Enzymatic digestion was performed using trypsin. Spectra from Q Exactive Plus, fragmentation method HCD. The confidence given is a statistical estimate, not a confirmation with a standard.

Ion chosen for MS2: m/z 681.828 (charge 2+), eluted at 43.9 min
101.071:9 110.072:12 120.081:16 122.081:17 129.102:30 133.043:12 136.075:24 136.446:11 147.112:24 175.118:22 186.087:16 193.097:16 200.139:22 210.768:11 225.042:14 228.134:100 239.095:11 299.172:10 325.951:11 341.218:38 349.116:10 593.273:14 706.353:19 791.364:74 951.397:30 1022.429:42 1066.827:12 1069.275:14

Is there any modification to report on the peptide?
Yes; carbamidomethylation on C5 and carbamidomethylation on C10.

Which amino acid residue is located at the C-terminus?
Lysine, symbol K.

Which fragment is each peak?
147.112 y1 +K, 593.273 y5, 791.364 y7 +PT, 951.397 y8 +C(cam), 1022.429 y9 +A, 228.134 b2 +LN, 341.218 b3 +I, 129.102 y1-H2O, 200.139 a2, 299.172 internal NIA, 101.071 immonium Q, 133.043 immonium C(cam)

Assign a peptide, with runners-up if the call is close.
1) LNIAC(cam)PTTGC(cam)QK (99%)

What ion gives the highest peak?
m/z 228.134 represents b2, namely the first 2 residues (LN), charge 1+.

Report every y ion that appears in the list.
y1, y5, y7, y8 and y9.

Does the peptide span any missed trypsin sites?
No site was missed.

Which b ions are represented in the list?
b2 and b3.